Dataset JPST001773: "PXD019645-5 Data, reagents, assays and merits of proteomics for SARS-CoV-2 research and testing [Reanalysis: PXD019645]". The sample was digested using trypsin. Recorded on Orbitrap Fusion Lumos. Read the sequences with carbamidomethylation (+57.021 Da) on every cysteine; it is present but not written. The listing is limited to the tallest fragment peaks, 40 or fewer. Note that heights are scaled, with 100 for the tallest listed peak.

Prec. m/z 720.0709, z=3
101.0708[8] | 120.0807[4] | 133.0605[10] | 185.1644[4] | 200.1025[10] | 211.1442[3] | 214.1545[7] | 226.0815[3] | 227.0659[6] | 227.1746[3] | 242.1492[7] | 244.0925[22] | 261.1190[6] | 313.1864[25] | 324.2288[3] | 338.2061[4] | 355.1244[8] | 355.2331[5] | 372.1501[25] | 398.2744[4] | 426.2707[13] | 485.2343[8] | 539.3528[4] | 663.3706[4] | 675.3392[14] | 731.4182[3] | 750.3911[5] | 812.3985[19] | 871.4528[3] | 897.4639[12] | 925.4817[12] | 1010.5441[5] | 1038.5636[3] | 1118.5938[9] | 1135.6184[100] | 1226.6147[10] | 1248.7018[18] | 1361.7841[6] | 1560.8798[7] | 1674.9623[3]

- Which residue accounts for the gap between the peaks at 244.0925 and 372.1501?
  Taking the difference yields 128.0576, in agreement with glutamine (Q), residue mass 128.0586.

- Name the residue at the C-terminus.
  K = lysine.

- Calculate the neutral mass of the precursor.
  Taking the proton mass 1.00728 off the m/z and then multiplying by 3 gives 2157.191 Da.

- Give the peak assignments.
  imm. Q: 101.0708
int(AQ): 200.1025
int(LP): 211.1442
int(QI-CO): 214.1545
b2-H2O: 226.0815
b2-NH3: 227.0659
int(IL): 227.1746
int(QI): 242.1492
b2: 244.0925
int(LAQ): 313.1864
int(LLP): 324.2288
b3-NH3: 355.1244
int(QIL): 355.2331
b3: 372.1501
int(QILA): 426.2707
b4: 485.2343
y7: 675.3392
y8: 812.3985
y9: 925.4817
y10: 1038.5636
y11-NH3: 1118.5938
y11: 1135.6184
y12: 1248.7018
y13: 1361.7841
y15: 1560.8798

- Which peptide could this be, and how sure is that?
  1. DQQILAQLLPLLHGNVNGSK, probability 0.99

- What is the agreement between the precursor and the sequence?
  Error +0.1 ppm vs. calculated m/z 720.0708.

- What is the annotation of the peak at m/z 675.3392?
  The signal at m/z 675.3392 is annotated y7: the last 7 residues (GNVNGSK), charge 1+.

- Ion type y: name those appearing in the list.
  y7, y8, y9, y10, y11, y12, y13 and y15.